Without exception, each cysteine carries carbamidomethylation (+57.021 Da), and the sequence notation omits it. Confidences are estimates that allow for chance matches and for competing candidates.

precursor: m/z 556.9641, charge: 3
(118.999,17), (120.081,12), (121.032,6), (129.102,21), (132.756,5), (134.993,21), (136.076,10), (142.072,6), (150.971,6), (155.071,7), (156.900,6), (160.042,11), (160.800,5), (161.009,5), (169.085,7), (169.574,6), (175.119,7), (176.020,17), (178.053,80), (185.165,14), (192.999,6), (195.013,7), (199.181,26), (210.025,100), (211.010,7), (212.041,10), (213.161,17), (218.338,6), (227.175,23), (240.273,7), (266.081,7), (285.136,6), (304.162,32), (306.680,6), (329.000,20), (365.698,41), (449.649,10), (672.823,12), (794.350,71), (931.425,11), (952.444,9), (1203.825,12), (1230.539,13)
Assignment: ILVIEGLHPMFDER (0.90)
PTMs: none
Molecular formula: C76H121N19O21S
Mass error: -0.0 ppm
Explained intensity: 23%
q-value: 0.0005
Source protein: Phosphoribulokinase, chloroplastic (At1g32060, P25697)
Species: Arabidopsis thaliana
Residues whose order the peaks leave open: V3-H8, P9-D12
Explained peaks: 175.12: y1, 304.16: y2, 794.35: y6, 227.18: b2, 199.18: a2, 120.08: imm(F)

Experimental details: Species sampled: Arabidopsis thaliana. The sample: strain: Col-0; material: seedlings; time: 2 weeks old. Protease for the digest: trypsin. Fragmentation by HCD; spectra measured on Q Exactive.